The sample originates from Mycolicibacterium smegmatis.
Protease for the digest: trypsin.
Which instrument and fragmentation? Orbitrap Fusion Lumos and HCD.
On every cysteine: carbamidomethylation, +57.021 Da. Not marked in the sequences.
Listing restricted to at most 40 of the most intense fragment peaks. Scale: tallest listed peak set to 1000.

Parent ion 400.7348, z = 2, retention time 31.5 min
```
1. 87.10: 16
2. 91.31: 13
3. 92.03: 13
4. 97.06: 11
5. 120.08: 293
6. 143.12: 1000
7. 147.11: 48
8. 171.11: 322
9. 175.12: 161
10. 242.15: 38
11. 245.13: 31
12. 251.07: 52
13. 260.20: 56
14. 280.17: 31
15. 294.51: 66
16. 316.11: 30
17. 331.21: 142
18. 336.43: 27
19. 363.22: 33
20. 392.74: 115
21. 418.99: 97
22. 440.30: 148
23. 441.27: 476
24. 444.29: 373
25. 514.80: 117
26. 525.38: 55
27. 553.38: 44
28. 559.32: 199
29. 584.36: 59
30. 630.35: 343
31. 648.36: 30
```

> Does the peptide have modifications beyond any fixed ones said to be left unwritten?
No, there is none to report.

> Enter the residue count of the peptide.
Length: 8 residues.

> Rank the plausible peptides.
GLADLGVR 0.98

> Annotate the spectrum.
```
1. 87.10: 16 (?)
2. 91.31: 13 (?)
3. 92.03: 13 (?)
4. 97.06: 11 (?)
5. 120.08: 293 (?)
6. 143.12: 1000 (a2)
7. 147.11: 48 (?)
8. 171.11: 322 (b2)
9. 175.12: 161 (y1)
10. 242.15: 38 (b3)
11. 245.13: 31 (?)
12. 251.07: 52 (?)
13. 260.20: 56 (?)
14. 280.17: 31 (y5^2+)
15. 294.51: 66 (?)
16. 316.11: 30 (?)
17. 331.21: 142 (y3)
18. 336.43: 27 (?)
19. 363.22: 33 (y7-H2O^2+)
20. 392.74: 115 (?)
21. 418.99: 97 (?)
22. 440.30: 148 (?)
23. 441.27: 476 (?)
24. 444.29: 373 (y4)
25. 514.80: 117 (?)
26. 525.38: 55 (?)
27. 553.38: 44 (?)
28. 559.32: 199 (y5)
29. 584.36: 59 (?)
30. 630.35: 343 (y6)
31. 648.36: 30 (?)
```

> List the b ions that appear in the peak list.
b2 and b3.